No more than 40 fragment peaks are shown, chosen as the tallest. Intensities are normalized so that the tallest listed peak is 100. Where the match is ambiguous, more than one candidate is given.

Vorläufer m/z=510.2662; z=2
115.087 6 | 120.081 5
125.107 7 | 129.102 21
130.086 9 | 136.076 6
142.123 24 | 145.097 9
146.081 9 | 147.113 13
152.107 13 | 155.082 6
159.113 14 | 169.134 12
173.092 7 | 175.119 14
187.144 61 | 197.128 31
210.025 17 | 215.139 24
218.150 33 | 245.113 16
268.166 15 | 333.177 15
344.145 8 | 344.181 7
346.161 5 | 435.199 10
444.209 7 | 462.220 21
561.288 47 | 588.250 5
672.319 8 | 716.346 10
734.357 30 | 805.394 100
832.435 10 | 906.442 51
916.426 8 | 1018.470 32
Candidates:
1) LTETQ[Deamidated]GELK (0.85)
2) LTSEEIEAK (0.10)
Elemental formula: C43H74N10O18
Bond coverage: 4 of 8
Taxon: Homo sapiens
Stretches of unproven order: T4-L8
Ions assigned, taking the likeliest candidate: 805.394 y7, 187.144 a2, 906.442 y8, 197.128 b2-H2O, 215.139 b2, 129.102 y1-H2O, 147.113 y1, 130.086 y1-NH3, 344.181 b3

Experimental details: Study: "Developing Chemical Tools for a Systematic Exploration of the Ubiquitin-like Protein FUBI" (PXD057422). Species: Homo sapiens. Recorded for this sample: strain: HEK293T; material: cell lysate pulldown; extract: neutravidin affinity pulldown. Enzyme: trypsin. Spectra from Orbitrap Exploris 480. The software merged each recognised isotope cluster into one peak at charge 1.